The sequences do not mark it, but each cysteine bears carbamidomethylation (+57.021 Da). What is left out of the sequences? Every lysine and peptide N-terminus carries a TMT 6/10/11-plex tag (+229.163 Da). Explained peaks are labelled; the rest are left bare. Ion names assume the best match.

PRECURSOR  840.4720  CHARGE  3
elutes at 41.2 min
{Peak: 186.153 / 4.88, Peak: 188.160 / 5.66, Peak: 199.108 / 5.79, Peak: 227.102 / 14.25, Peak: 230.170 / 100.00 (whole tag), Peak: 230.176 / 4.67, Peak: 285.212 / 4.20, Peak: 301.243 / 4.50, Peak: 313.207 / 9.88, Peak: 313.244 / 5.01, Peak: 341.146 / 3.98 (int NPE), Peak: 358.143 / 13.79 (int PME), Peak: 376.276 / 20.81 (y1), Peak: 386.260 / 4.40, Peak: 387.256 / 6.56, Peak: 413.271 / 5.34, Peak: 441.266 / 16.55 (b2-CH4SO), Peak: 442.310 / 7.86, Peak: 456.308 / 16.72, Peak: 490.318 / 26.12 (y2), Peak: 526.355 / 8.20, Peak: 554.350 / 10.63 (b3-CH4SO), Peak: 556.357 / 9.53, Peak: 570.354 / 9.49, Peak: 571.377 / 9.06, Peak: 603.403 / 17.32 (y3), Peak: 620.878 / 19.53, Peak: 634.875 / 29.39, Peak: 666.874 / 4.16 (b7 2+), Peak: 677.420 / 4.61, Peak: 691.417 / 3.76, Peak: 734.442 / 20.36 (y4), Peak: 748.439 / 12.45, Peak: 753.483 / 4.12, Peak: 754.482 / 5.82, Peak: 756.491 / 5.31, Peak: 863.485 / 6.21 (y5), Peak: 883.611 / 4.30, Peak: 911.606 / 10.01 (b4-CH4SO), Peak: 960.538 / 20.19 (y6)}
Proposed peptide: M[+15.9949]QLKPMEINPEMLNK
Probability correct: 0.60
Next best: MQLKPM[+15.9949]EINPEMLNK (confidence 0.35)
From protein: Ubiquitin carboxyl-terminal hydrolase isozyme L1 (Uchl1, Q00981)
Protein positions: 1-15

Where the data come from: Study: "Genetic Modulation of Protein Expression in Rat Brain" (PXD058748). This one is from Rattus norvegicus. Sample conditions: material: whole brain. The proteins had been digested by trypsin. Instrument: Orbitrap Fusion (fragmentation by HCD).